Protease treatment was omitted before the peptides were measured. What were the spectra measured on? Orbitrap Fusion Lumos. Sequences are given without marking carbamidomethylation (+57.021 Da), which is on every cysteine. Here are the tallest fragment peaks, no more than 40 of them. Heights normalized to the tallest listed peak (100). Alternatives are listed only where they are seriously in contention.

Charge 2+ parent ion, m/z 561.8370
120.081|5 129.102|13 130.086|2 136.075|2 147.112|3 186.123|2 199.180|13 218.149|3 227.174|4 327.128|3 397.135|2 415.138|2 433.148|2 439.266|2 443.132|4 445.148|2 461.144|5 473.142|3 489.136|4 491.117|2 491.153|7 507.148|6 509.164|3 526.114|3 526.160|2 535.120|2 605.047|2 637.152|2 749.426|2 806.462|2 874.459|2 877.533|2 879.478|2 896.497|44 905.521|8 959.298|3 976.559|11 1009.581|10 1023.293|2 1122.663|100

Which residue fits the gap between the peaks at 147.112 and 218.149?
The spacing of 71.037 matches alanine (A), whose residue mass is 71.037.

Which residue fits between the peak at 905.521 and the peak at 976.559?
Observed 71.038, residue mass 71.037, matched to alanine (A).

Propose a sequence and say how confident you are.
LIFERFVAK
Probability: 0.98
Competing matches: none close

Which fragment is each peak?
- immonium F, 120.08
- y1-H2O, 129.10
- y1-NH3, 130.09
- y1, 147.11
- a2, 199.18
- y2, 218.15
- b2, 227.17
- y6, 749.43
- y7, 896.50
- b7, 905.52
- b8, 976.56
- y8, 1009.58
- precursor, 1122.66

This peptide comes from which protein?
Ceramide synthase 6 (CERS6, Q6ZMG9), residues 53 to 61.